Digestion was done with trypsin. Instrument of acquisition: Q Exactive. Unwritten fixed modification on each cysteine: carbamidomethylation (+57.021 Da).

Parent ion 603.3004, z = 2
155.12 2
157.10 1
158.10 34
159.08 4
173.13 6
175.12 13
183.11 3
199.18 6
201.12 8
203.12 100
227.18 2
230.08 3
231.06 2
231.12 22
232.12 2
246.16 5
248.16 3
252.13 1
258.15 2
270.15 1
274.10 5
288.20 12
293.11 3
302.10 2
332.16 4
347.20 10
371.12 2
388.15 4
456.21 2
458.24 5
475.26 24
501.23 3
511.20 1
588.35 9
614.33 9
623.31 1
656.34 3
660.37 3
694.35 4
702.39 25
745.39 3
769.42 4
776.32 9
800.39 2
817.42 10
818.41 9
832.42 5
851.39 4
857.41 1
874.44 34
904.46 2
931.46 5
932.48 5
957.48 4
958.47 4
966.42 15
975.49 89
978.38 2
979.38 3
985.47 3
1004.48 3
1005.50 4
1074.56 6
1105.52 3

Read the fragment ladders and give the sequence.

The 2+ precursor ion, m/z 603.3004, has neutral mass 1204.586 Da.

y-ion series, C-terminus onward, starting at 19.018 (water plus a proton):
y1 175.12: +156.10 = R
y2 246.16: +71.04 = A
y3 347.20: +101.04 = T
y4 475.26: +128.06 = Q
y5 588.35: +113.09 = L/I
y6 702.39: +114.04 = N
y7 817.42: +115.03 = D
y8 874.44: +57.02 = G
y9 975.49: +101.05 = T
y10 1074.56: +99.07 = V
Last y -> MH+ (whole peptide): 131.03 = M

Reading the b ions from the N-terminus, with a proton (1.007) as the start:
b2 231.12: +230.11 = a gap (could be M + V, in either order)
b3 332.16: +101.04 = T

Peptide match MVTGDNIQTAR; calc. mass 1204.587 Da. Caveat: nothing in these steps tells L from I.

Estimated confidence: secure, 99%
Peak assignments: a2 at 203.12, y9 at 975.49, y8 at 874.44, y6 at 702.39, y4 at 475.26, b2 at 231.12, y1 at 175.12, y3 at 347.20, y7 at 817.42, y5 at 588.35, VT internal at 201.12, y10 at 1074.56, VT-CO internal at 173.13, y2 at 246.16, TGD internal at 274.10, y4-NH3 at 458.24, TGDN internal at 388.15, y9-NH3 at 958.47, TG internal at 159.08, y9-H2O at 957.48, b3 at 332.16, VT-H2O internal at 183.11, DN internal at 230.08, VTG internal at 258.15, y7-NH3 at 800.39, y8-NH3 at 857.41